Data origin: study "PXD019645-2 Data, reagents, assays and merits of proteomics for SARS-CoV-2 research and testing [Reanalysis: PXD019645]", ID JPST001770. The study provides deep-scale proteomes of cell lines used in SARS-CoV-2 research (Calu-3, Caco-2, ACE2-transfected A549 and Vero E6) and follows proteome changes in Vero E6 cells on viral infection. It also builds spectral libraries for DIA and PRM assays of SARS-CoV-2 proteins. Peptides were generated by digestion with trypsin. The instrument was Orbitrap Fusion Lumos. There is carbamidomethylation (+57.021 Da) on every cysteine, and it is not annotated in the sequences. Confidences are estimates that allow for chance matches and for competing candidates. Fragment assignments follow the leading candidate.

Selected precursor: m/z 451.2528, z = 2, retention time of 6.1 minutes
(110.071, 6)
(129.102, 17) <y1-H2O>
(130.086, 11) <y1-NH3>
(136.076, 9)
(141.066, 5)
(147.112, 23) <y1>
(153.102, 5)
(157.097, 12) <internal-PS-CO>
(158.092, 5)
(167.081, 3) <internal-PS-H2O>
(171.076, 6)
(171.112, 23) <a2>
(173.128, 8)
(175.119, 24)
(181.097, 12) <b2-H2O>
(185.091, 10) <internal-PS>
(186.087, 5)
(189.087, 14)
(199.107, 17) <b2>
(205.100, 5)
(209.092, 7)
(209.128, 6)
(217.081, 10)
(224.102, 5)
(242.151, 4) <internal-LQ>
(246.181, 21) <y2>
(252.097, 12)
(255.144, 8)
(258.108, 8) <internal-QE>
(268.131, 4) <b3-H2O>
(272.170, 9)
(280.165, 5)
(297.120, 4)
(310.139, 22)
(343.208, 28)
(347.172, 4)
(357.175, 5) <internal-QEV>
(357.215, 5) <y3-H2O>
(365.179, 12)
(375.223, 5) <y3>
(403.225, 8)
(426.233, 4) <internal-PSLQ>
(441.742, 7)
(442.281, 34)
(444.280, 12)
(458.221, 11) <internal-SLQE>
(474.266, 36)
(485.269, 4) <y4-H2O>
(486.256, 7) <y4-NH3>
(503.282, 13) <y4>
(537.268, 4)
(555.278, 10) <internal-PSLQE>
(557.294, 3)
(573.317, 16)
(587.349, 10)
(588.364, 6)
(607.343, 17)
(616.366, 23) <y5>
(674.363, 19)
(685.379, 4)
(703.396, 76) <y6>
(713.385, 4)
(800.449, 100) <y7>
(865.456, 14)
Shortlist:
1. TPSLQEVK: high, 99%
Mods: none | Elemental formula: C39H68N10O14 | Precursor error: -0.7 ppm | Share of listed intensity explained: 50% | Bonds covered: 7 of 7 | Order not fixed by the main ion series: none